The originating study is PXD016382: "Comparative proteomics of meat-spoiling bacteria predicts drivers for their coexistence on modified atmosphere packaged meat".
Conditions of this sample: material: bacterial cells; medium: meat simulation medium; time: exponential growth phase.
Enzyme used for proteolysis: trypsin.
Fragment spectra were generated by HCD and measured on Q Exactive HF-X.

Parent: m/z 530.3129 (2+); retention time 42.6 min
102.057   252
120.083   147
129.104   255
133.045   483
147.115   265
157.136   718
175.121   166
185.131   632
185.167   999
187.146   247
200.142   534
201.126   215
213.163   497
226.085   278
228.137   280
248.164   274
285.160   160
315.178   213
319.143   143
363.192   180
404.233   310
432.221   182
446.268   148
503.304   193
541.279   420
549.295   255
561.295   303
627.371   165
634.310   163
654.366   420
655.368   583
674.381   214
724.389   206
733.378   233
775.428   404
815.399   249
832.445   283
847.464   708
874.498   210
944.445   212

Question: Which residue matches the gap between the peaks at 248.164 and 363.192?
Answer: The match is aspartate (D): gap 115.028, residue mass 115.027.

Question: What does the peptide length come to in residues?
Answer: Residues: 10.

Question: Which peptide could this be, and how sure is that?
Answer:
- VLANLSVDTK 0.99

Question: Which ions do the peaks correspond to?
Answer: y1 +K = 147.115 | y2 +T = 248.164 | y3 +D = 363.192 | y5 +SV = 549.295 | y8 +ANL = 847.464 | b2 +VL = 213.163 | y1-H2O = 129.104 | a2 = 185.167

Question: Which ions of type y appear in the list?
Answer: y1, y2, y3, y5 and y8.